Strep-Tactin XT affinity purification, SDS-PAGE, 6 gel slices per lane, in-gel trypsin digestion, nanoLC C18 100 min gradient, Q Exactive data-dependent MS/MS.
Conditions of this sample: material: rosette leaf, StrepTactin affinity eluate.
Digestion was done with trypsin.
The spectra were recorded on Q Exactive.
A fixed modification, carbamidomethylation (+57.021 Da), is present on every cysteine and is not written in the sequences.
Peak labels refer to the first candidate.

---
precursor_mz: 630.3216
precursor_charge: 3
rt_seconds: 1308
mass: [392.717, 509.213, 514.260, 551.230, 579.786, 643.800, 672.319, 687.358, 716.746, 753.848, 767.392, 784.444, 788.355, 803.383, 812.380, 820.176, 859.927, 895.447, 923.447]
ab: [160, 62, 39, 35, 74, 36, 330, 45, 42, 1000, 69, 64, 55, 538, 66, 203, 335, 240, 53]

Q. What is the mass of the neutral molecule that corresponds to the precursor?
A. 1887.943 Da, i.e. (m/z − 1.00728) × 3.

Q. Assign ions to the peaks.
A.
  392.717 y7 2+
  514.260 y9 2+ +NE
  579.786 y10 2+ +M
  643.800 y11 2+ +Q
  672.319 y12 2+ +G
  753.848 y13 2+ +Y
  803.383 y14 2+ +V
  859.927 y15 2+ +L
  895.447 y16 2+ +A
  767.392 y7-NH3

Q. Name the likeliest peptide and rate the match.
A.
1. VALVYGQMNEPPGARMR (confident)

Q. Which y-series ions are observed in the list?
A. y7, y9, y10, y11, y12, y13, y14, y15 and y16.